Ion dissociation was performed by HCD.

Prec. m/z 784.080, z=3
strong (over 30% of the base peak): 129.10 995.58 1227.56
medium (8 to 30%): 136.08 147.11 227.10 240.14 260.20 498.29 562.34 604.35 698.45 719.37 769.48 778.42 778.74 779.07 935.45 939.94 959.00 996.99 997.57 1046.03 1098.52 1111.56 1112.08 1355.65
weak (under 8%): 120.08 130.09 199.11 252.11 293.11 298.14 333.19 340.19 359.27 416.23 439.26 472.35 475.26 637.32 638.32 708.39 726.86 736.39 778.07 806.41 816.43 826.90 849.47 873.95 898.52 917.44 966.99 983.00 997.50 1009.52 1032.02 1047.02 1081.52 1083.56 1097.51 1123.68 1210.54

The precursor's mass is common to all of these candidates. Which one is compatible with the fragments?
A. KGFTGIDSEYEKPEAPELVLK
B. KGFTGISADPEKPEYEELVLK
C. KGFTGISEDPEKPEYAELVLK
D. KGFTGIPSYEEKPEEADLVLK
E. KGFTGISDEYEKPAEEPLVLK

A

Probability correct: 0.99
Ions assigned: 120.08 is immonium F; 129.10 is y1-H2O; 130.09 is y1-NH3; 136.08 is immonium Y; 147.11 is y1; 199.11 is internal PE-CO; 227.10 is internal PE; 260.20 is y2; 293.11 is internal EY; 298.14 is internal PEA; 333.19 is b3; 340.19 is internal PEL; 359.27 is y3; 416.23 is b4-H2O; 439.26 is internal PELV; 472.35 is y4; 498.29 is y9(2+); 562.34 is y10(2+); 604.35 is b6; 637.32 is internal PEAPEL; 698.45 is y6; 708.39 is y12(2+); 719.37 is b7; 726.86 is b13(2+); 769.48 is y7; 778.07 is precursor-H2O(3+); 778.42 is a8; 806.41 is b8; 816.43 is y14(2+); 826.90 is b15(2+); 873.95 is y15(2+); 898.52 is y8; 917.44 is b9-H2O; 935.45 is b9; 939.94 is b17(2+); 959.00 is y17(2+); 995.58 is y9; 1009.52 is y18(2+); 1046.03 is b19(2+); 1098.52 is b10; 1111.56 is y20(2+); 1123.68 is y10; 1210.54 is b11-NH3; 1227.56 is b11; 1355.65 is b12